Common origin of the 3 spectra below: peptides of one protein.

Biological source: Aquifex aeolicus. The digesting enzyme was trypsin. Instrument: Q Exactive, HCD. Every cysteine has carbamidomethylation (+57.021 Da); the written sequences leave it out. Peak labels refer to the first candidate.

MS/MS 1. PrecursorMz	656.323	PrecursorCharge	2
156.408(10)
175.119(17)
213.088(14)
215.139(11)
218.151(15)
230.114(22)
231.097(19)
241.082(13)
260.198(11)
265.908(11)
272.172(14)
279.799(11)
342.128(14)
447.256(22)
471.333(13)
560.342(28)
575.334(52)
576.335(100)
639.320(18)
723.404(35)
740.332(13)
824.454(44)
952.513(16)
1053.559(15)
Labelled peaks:
y7	824.454
y6	723.404
y5	560.342
internal-TQ	230.114
y4	447.256
a2	231.097
y8	952.513
y9	1053.559
y2	218.151
b3-H2O	342.128
b2-H2O	241.082
internal-LT	215.139
Top hit: EETQTYLTQAK
How sure: almost certain, 99%
Other possibilities: none found

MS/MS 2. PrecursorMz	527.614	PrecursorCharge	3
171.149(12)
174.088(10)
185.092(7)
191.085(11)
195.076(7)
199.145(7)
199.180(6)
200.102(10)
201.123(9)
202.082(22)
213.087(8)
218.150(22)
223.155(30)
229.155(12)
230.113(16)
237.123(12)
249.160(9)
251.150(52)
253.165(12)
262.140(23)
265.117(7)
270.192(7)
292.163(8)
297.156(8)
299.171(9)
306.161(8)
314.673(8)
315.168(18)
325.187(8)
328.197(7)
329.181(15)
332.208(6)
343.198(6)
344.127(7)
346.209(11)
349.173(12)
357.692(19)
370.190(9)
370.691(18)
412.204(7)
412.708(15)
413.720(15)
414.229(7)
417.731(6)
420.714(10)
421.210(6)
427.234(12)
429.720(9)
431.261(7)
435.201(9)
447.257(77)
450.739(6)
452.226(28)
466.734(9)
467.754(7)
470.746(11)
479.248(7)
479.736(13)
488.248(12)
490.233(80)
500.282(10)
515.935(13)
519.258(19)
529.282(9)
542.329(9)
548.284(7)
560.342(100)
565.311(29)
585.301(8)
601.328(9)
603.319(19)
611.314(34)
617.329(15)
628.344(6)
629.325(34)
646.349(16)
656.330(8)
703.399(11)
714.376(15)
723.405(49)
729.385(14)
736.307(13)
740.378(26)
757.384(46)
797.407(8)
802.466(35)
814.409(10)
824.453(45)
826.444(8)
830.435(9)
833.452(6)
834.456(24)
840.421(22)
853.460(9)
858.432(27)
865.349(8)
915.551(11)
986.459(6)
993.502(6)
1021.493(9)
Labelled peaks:
y5	560.342
y4	447.257
y6	723.405
b6	757.384
y7	824.453
b5	629.325
b5-H2O	611.314
b7	858.432
b7-H2O	840.421
y2	218.150
b5 2+	315.168
y3-NH3	329.181
a6	729.385
b2-NH3	253.165
y3	346.209
b7-H2O 2+	420.714
y5-H2O	542.329
a5	601.328
b8	1021.493
a7	830.435
b7 2+	429.720
b6-H2O 2+	370.190
y2-NH3	201.123
internal-LTQ-H2O	325.187
b5-H2O 2+	306.161
y11 2+	656.330
y3-H2O	328.197
b2	270.192
y8-H2O 2+	467.754
internal-TYLT	479.248
b7-NH3 2+	421.210
internal-LTQ	343.198
a8	993.502
Top hit: LREETQTYLTQAK
How sure: almost certain, 99%
Other possibilities: none found
Apparently also in the isolation window: NSLHIPMDK, charge 2, m/z 527.77; its peaks: b2 202.082, y2 262.140, b4 452.226, y4 490.233, b5 565.311, y5 603.319, y6 740.378, y7 853.460

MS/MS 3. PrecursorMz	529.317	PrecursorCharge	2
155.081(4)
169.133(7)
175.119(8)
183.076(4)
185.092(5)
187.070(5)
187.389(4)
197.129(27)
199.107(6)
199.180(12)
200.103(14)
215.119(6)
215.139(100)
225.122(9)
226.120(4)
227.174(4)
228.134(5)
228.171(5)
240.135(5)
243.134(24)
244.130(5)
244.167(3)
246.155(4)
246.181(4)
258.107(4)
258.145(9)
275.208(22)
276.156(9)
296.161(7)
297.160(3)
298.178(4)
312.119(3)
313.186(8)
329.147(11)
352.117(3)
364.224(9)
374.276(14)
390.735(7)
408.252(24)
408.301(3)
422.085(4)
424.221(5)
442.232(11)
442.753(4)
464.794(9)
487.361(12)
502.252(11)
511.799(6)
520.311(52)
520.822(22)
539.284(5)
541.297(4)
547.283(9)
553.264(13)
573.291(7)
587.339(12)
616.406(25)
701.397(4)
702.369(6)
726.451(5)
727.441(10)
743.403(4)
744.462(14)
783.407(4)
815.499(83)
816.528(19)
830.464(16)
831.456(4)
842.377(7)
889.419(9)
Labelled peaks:
a2	215.139
y7	815.499
parent-H2O 2+	520.311
y5	616.406
b2	243.134
y7 2+	408.252
y2	275.208
internal-AQ	200.103
y6	744.462
y3	374.276
b5-H2O	553.264
y4	487.361
b4	442.232
internal-AQE	329.147
y6-NH3	727.441
y6-NH3 2+	364.224
y8 2+	464.794
b2-H2O	225.122
internal-IAQ	313.186
b3-H2O	296.161
b4-H2O	424.221
internal-VK	228.171
y6-H2O	726.451
internal-QE	258.107
Top hit: EIAQEIVKK
How sure: almost certain, 99%
Other possibilities: none found

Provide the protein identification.
ATP synthase subunit b (atpF, O67525).

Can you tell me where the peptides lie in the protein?
LREETQTYLTQAK (54-66), EETQTYLTQAK (56-66), EIAQEIVKK (130-138).

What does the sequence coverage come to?
15% of the protein: 22 of 144 residues.